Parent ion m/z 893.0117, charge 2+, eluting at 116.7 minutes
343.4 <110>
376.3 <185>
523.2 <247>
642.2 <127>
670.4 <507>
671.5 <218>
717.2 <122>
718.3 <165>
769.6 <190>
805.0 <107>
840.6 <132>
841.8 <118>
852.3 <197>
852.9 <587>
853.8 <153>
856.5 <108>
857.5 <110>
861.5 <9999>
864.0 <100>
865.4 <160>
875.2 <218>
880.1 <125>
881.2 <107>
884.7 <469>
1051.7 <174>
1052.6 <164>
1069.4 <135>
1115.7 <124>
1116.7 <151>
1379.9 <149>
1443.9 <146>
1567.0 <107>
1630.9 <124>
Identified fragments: 376.3: y1 | 523.2: y2
Suggested sequence: (tmt)-INNVM(ox)QAVFFK(tmt) (0.90)
PTMs: a TMT 6/10/11-plex tag on the N-terminus, oxidation on M5 and a TMT 6/10/11-plex tag on K11
Chemical formula: C77[13C]8H135N17[15N]2O20S
Monoisotopic mass: 1784.0061 Da
Error: +1.6 ppm
Bond coverage: 2 of 10
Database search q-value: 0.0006
Source protein: Pyruvate:ferredoxin oxidoreductase (PAPYR_12211, A0ABQ8U3W5)
Position in protein: 1274-1284
Taxon: Paratrimastix pyriformis

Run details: The specimen is from Paratrimastix pyriformis. The sample: material: cells; tmt channels: differential centrifugation subcellular fractions (LOPIT). The digestion used trypsin. Run on Orbitrap Fusion, fragmented with CID. Fragment masses are of low resolution, good to about 0.5 m/z.